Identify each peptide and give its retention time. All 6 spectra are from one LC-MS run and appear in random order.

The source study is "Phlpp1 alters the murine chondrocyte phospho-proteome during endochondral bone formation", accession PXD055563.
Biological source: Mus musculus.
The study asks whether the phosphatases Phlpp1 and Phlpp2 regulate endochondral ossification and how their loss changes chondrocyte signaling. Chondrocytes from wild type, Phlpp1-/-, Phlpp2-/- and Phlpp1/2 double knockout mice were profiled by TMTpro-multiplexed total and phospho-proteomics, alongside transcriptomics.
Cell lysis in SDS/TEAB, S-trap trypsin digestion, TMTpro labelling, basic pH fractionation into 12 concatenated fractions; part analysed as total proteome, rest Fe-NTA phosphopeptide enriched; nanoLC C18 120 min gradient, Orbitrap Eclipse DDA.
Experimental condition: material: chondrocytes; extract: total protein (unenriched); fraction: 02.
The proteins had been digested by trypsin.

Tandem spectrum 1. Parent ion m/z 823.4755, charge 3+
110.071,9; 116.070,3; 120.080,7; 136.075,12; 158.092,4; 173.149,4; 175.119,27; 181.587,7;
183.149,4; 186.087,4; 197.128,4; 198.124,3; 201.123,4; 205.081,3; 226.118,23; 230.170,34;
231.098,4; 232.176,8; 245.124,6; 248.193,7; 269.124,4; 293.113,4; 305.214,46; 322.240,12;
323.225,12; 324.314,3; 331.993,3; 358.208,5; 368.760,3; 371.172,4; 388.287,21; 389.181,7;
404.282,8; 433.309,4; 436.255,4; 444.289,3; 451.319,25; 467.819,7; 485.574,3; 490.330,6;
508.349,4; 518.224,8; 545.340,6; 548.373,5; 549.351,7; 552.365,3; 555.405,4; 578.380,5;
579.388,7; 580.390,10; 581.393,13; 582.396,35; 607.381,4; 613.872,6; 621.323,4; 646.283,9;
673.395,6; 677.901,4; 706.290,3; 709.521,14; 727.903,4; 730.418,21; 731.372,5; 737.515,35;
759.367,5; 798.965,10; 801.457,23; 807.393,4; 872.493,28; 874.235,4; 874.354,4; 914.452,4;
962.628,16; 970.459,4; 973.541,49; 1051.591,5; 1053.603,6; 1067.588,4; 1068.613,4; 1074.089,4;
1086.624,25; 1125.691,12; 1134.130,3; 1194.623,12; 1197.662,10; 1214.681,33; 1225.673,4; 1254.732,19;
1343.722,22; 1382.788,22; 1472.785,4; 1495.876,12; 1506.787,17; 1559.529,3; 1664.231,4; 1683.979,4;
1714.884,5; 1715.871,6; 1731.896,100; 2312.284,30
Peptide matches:
  (+304.21)-K(+304.21)PQYEQLTAAGQGILSR (confidence 99%)
Explained peaks:
| m/z | ion |
|---|---|
| 136.075 | imm. Y |
| 158.092 | y1-NH3 |
| 175.119 | y1 |
| 186.087 | internal GQ |
| 198.124 | internal PQ-CO |
| 201.123 | internal LS |
| 226.118 | internal PQ |
| 245.124 | y2-NH3 |
| 293.113 | internal YE |
| 305.214 | whole tag |
| 358.208 | y3-NH3 |
| 389.181 | internal PQY |
| 518.224 | internal PQYE |
| 545.340 | y5 |
| 646.283 | internal PQYEQ |
| 673.395 | y6 |
| 709.521 | a1 |
| 730.418 | y7 |
| 737.515 | b1 |
| 759.367 | internal PQYEQL |
| 798.965 | b8++ |
| 801.457 | y8 |
| 872.493 | y9 |
| 962.628 | b3 |
| 973.541 | y10 |
| 1068.613 | y11-H2O |
| 1086.624 | y11 |
| 1125.691 | b4 |
| 1197.662 | y12-NH3 |
| 1214.681 | y12 |
| 1254.732 | b5 |
| 1343.722 | y13 |
| 1382.788 | b6 |
| 1495.876 | b7 |
| 1506.787 | y14 |
| 1714.884 | y16-NH3 |
| 1731.896 | y16 |
Recorded at 82.8 min

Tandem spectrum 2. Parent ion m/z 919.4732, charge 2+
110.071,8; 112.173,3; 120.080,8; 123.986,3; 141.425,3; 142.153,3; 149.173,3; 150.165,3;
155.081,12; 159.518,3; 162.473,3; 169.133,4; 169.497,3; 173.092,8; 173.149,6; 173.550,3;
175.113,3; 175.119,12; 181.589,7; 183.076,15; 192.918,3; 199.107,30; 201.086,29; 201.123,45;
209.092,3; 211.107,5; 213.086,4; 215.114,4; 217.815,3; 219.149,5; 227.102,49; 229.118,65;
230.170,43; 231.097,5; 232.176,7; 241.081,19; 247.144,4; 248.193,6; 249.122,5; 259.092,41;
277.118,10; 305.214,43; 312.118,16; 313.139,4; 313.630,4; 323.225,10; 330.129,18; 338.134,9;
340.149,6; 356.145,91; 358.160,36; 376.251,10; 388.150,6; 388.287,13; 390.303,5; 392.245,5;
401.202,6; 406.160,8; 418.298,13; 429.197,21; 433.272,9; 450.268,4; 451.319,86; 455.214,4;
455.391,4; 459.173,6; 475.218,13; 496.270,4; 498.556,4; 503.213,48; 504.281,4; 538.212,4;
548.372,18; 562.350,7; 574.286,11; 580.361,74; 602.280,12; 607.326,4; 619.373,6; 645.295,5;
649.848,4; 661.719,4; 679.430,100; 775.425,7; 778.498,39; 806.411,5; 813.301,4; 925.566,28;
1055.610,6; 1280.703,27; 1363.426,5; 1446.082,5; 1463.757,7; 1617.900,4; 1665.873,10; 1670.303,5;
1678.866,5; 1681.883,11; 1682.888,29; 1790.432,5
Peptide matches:
  VEEAEPEEFVVEK(+304.21) (confidence 99%)
Explained peaks:
| m/z | ion |
|---|---|
| 120.080 | imm. F |
| 201.123 | a2 |
| 211.107 | b2-H2O |
| 229.118 | b2 |
| 305.214 | whole tag |
| 312.118 | internal EEA-H2O |
| 330.129 | internal EEA |
| 338.134 | internal EPE-H2O |
| 340.149 | b3-H2O |
| 356.145 | internal EPE |
| 358.160 | b3 |
| 388.150 | internal EEF-H2O |
| 401.202 | a4 |
| 406.160 | internal EEF |
| 429.197 | b4 |
| 451.319 | y1 |
| 459.173 | internal EEAE |
| 503.213 | internal PEEF |
| 562.350 | y2-H2O |
| 580.361 | y2 |
| 602.280 | internal PEEFV |
| 679.430 | y3 |
| 778.498 | y4 |
| 925.566 | y5 |
| 1280.703 | y8 |
| 1463.757 | y10-NH3 |
Recorded at 76.9 min

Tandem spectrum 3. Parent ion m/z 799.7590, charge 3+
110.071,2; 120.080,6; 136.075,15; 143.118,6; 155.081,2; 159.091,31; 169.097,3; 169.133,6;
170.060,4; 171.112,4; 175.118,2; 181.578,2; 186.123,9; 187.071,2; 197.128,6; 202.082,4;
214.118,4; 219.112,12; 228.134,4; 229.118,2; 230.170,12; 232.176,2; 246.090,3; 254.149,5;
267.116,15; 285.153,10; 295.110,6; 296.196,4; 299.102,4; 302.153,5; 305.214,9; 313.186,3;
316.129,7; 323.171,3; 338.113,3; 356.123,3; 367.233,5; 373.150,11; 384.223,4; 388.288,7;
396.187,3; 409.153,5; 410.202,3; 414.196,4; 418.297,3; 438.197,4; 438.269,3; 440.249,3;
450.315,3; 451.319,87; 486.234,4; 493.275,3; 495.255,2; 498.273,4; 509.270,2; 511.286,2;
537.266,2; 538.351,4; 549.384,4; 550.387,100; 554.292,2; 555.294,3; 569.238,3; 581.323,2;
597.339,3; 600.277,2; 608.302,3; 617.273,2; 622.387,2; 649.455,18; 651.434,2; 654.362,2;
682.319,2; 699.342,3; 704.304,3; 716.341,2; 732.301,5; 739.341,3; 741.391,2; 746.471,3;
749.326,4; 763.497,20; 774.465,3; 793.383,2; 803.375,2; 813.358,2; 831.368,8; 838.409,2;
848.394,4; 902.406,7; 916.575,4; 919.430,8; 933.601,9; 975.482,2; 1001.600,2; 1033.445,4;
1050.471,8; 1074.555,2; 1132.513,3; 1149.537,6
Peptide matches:
  YMNSGPVVAMVWEGLNVVK(+304.21) (confidence 99%)
Explained peaks:
| m/z | ion |
|---|---|
| 136.075 | imm. Y |
| 143.118 | internal VA-CO |
| 155.081 | internal GP |
| 159.091 | imm. W |
| 169.133 | internal PV-CO |
| 171.112 | internal VA |
| 186.123 | internal NV-CO |
| 187.071 | internal EG |
| 197.128 | internal PV |
| 202.082 | internal NS |
| 214.118 | internal NV |
| 228.134 | internal LN |
| 246.090 | internal MN |
| 254.149 | internal GPV |
| 267.116 | a2 |
| 285.153 | internal GLN |
| 295.110 | b2 |
| 296.196 | internal PVV |
| 302.153 | internal VAM |
| 305.214 | whole tag |
| 313.186 | internal NVV |
| 316.129 | internal WE |
| 367.233 | internal PVVA |
| 373.150 | internal WEG |
| 384.223 | internal GLNV |
| 409.153 | b3 |
| 414.196 | internal EGLN |
| 451.319 | y1 |
| 486.234 | internal WEGL |
| 498.273 | internal PVVAM |
| 550.387 | y2 |
| 597.339 | internal PVVAMV |
| 649.455 | y3 |
| 732.301 | b7-NH3 |
| 746.471 | y4-NH3 |
| 749.326 | b7 |
| 763.497 | y4 |
| 831.368 | b8-NH3 |
| 848.394 | b8 |
| 902.406 | b9-NH3 |
| 916.575 | y6-NH3 |
| 919.430 | b9 |
| 933.601 | y6 |
| 1033.445 | b10-NH3 |
| 1050.471 | b10 |
| 1132.513 | b11-NH3 |
| 1149.537 | b11 |
Recorded at 127.5 min

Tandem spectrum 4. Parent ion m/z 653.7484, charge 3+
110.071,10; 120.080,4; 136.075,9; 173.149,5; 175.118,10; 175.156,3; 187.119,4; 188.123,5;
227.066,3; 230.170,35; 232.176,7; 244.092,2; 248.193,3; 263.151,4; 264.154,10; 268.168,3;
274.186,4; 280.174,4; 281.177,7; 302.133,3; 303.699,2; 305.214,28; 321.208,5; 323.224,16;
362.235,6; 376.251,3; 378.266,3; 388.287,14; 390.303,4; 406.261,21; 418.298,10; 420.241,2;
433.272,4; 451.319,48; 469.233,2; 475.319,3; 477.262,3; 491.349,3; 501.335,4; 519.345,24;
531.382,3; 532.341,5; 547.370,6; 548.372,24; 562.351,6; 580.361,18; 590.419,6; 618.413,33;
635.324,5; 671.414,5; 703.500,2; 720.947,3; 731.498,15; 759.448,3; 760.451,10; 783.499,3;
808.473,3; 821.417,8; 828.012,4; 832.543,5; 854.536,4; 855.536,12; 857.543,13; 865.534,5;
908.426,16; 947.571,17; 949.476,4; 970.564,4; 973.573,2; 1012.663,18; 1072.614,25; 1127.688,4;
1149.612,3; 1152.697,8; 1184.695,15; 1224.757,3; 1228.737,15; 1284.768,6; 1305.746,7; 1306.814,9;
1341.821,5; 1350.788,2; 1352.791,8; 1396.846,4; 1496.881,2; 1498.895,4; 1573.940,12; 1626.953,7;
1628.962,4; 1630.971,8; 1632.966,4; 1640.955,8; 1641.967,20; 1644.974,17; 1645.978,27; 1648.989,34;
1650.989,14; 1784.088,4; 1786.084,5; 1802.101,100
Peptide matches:
  (+304.21)-TLVITDK(+304.21)EK(+304.21) (confidence 99%)
Explained peaks:
| m/z | ion |
|---|---|
| 305.214 | whole tag |
| 378.266 | a1 |
| 406.261 | b1 |
| 451.319 | y1 |
| 491.349 | a2 |
| 501.335 | b2-H2O |
| 519.345 | b2 |
| 562.351 | y2-H2O |
| 580.361 | y2 |
| 590.419 | a3 |
| 618.413 | b3 |
| 671.414 | y6++ |
| 703.500 | a4 |
| 720.947 | y7++ |
| 731.498 | b4 |
| 832.543 | b5 |
| 947.571 | b6 |
| 1012.663 | y3 |
| 1127.688 | y4 |
| 1228.737 | y5 |
| 1341.821 | y6 |
Recorded at 71.7 min

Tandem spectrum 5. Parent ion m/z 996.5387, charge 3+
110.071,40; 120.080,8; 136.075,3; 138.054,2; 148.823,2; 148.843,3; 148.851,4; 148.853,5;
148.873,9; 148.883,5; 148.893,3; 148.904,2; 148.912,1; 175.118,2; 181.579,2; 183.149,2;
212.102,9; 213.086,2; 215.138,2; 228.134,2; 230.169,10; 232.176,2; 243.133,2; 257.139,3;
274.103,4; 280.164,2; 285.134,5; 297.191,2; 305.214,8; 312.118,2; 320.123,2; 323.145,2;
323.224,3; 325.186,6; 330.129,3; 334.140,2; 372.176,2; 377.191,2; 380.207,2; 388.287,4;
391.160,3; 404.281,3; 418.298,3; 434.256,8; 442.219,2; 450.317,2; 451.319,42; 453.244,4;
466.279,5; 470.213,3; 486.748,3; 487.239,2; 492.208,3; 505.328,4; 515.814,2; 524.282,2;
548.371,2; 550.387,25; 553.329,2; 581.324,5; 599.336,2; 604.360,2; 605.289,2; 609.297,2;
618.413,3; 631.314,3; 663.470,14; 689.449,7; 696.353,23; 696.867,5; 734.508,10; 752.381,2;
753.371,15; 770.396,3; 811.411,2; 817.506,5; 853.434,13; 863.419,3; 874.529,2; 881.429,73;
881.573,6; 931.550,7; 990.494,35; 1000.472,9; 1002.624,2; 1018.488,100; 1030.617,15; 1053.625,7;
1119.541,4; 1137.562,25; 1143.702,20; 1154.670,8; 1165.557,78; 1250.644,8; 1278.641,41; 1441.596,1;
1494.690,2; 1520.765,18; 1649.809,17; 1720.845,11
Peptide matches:
  (+304.21)-EFN(+0.98)GQHFILEEAITGDFALVK(+304.21) (confidence 99%)
Explained peaks:
| m/z | ion |
|---|---|
| 110.071 | imm. H |
| 120.080 | imm. F |
| 215.138 | internal IT |
| 243.133 | internal LE |
| 257.139 | internal HF-CO |
| 274.103 | internal TGD |
| 285.134 | internal HF |
| 305.214 | whole tag |
| 312.118 | internal EEA-H2O |
| 320.123 | internal FN(+0.98)G |
| 323.145 | internal GQH |
| 330.129 | internal EEA |
| 334.140 | internal DFA |
| 372.176 | internal LEE |
| 391.160 | internal GDFA |
| 434.256 | b1 |
| 451.319 | y1 |
| 470.213 | internal GQHF |
| 550.387 | y2 |
| 553.329 | a2 |
| 581.324 | b2 |
| 631.314 | b8-NH3++ |
| 663.470 | y3 |
| 696.353 | b3 |
| 734.508 | y4 |
| 753.371 | b4 |
| 853.434 | a5 |
| 863.419 | b5-H2O |
| 881.429 | b5 |
| 881.573 | y5 |
| 990.494 | a6 |
| 1000.472 | b6-H2O |
| 1018.488 | b6 |
| 1053.625 | y7 |
| 1137.562 | a7 |
| 1154.670 | y8 |
| 1165.557 | b7 |
| 1250.644 | a8 |
| 1278.641 | b8 |
| 1520.765 | b10 |
| 1649.809 | b11 |
| 1720.845 | b12 |
Recorded at 124.6 min

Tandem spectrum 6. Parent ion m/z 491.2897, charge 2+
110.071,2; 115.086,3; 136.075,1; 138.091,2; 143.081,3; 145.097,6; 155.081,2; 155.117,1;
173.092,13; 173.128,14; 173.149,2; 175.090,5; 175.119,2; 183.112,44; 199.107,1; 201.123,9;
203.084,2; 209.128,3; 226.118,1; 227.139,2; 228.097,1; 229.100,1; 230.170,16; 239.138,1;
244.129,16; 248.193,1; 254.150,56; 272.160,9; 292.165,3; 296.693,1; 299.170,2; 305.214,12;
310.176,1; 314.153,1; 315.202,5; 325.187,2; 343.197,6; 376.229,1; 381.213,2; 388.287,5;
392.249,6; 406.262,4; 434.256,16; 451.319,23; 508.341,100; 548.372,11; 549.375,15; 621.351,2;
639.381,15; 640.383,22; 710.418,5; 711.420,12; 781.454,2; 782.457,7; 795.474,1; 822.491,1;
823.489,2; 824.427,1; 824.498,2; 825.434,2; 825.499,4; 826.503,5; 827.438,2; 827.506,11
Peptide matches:
  VTAAMGK(+304.21) (confidence 95%)
Explained peaks:
| m/z | ion |
|---|---|
| 115.086 | internal AA-CO |
| 143.081 | internal AA |
| 145.097 | internal TA-CO |
| 155.081 | internal TA-H2O |
| 173.092 | internal TA |
| 173.128 | a2 |
| 175.090 | internal AM-CO |
| 183.112 | b2-H2O |
| 201.123 | b2 |
| 203.084 | internal AM |
| 226.118 | internal TAA-H2O |
| 244.129 | internal TAA |
| 254.150 | b3-H2O |
| 272.160 | b3 |
| 305.214 | whole tag |
| 315.202 | a4 |
| 325.187 | b4-H2O |
| 343.197 | b4 |
| 451.319 | y1 |
| 508.341 | y2 |
| 639.381 | y3 |
| 710.418 | y4 |
| 781.454 | y5 |
Recorded at 36.0 min